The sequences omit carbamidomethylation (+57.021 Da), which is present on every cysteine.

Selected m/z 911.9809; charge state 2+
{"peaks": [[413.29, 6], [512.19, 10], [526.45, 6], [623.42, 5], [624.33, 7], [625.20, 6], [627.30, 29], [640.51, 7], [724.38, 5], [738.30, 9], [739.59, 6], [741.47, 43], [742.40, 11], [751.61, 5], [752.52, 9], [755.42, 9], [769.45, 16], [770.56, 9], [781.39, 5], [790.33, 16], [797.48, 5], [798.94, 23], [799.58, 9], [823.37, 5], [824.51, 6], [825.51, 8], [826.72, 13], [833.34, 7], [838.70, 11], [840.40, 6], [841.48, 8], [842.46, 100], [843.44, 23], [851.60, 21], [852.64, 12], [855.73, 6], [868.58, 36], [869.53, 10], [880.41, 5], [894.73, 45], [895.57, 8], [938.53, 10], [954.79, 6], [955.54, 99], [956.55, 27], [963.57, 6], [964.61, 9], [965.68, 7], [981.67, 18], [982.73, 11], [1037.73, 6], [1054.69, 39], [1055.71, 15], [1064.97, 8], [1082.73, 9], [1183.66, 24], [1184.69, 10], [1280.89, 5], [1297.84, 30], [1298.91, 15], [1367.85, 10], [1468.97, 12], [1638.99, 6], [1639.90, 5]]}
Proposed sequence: IIEGLNEVLTNDNNVR(+10)
Confidence: confident, 99%
Modified residues: a heavy SILAC label on R16
Formula: C70[13C]6H129N19[15N]4O28
Calculated monoisotopic mass: 1821.9460 Da
Matched intensity: 77%
Protein match: Probable endonuclease 4 (nfo, A6QHA0)
Protein positions: 125-140
Neutral mass: 1821.947 Da
Residues the ladder does not order: E3-G4, N13-V15
Assigned peaks:
| m/z | ion |
|---|---|
| 512.19 | y4 |
| 627.30 | y5 |
| 741.47 | y6 |
| 842.46 | y7 |
| 955.54 | y8 |
| 1054.69 | y9 |
| 1183.66 | y10 |
| 1297.84 | y11 |
| 798.94 | y14++ |
| 855.73 | y15++ |
| 413.29 | b4 |
| 526.45 | b5 |
| 640.51 | b6 |
| 769.45 | b7 |
| 868.58 | b8 |
| 981.67 | b9 |
| 1082.73 | b10 |
| 1638.99 | b15 |
| 724.38 | y6-NH3 |
| 824.51 | y7-H2O |
| 825.51 | y7-NH3 |
| 938.53 | y8-NH3 |
| 1037.73 | y9-NH3 |
| 623.42 | b6-NH3 |
| 751.61 | b7-H2O |
| 752.52 | b7-NH3 |
| 851.60 | b8-NH3 |
| 963.57 | b9-H2O |
| 964.61 | b9-NH3 |
| 742.40 | y6 iso1 |
| 770.56 | b7 iso1 |
| 843.44 | y7 iso1 |
| 852.64 | b8-NH3 iso1 |
| 869.53 | b8 iso1 |
| 956.55 | y8 iso1 |
| 982.73 | b9 iso1 |
| 1055.71 | y9 iso1 |
| 1184.69 | y10 iso1 |
| 1298.91 | y11 iso1 |
| 1639.90 | b15 iso1 |

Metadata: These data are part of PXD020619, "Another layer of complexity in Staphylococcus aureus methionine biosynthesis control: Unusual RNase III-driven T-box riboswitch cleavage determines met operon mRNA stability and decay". Organism of origin: Staphylococcus aureus subsp. aureus str. Newman. Peptides were generated by digestion with trypsin. Fragmented using CID. The fragment scans are low resolution (about ±0.5 m/z).